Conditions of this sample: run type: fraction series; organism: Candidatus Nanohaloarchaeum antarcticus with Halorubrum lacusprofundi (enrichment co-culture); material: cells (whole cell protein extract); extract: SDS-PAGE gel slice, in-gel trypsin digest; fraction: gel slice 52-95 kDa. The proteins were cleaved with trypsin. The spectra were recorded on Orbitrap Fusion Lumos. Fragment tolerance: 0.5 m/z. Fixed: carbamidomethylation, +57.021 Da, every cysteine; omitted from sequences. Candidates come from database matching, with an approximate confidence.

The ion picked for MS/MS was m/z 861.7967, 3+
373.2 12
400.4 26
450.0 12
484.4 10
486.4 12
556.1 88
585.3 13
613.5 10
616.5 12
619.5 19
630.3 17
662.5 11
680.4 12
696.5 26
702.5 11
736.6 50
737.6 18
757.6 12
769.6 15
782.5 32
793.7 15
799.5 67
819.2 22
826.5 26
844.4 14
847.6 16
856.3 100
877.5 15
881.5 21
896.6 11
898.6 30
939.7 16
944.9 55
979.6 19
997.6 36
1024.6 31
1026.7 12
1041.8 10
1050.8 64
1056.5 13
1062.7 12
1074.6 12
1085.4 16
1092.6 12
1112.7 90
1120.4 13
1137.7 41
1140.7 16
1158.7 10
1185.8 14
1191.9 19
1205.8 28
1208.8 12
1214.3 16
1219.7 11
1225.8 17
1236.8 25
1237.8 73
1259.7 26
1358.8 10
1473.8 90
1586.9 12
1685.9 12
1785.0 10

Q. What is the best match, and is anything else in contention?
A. EVVRPDSLTDFVDLVVPELRER (prob. 99%)

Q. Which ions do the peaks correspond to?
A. 702.5 (y_5); 799.5 (y_6 +P); 400.4 (y_6++); 898.6 (y_7 +V); 450.0 (y_7++); 556.1 (y_9++ +LV); 1225.8 (y_10 +D); 613.5 (y_10++); 736.6 (y_12++ +FV); 844.4 (y_14++ +TD); 944.9 (y_16++ +SL); 1050.8 (y_18++ +PD); 819.2 (y_21+++ +VVR); 484.4 (b_4); 696.5 (b_6 +PD); 896.6 (b_8 +SL); 1112.7 (b_10 +TD); 1259.7 (b_11 +F); 1358.8 (b_12 +V); 1473.8 (b_13 +D); 1685.9 (b_15 +LV); 1785.0 (b_16 +V); 1062.7 (b_19++ +PEL); 1140.7 (b_20++ +R); 782.5 (y_6-NH3); 881.5 (y_7-NH3); 1208.8 (y_10-NH3); 1041.8 (y_18-H2O++); 630.3 (b_11++ or y_16+++); 979.6 (b_9-H2O or y_8-H2O); 997.6 (y_8 or b_9); 1586.9 (y_13 or b_14)

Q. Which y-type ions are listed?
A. y5, y6, y7, y9, y10, y12, y14, y16, y18 and y21.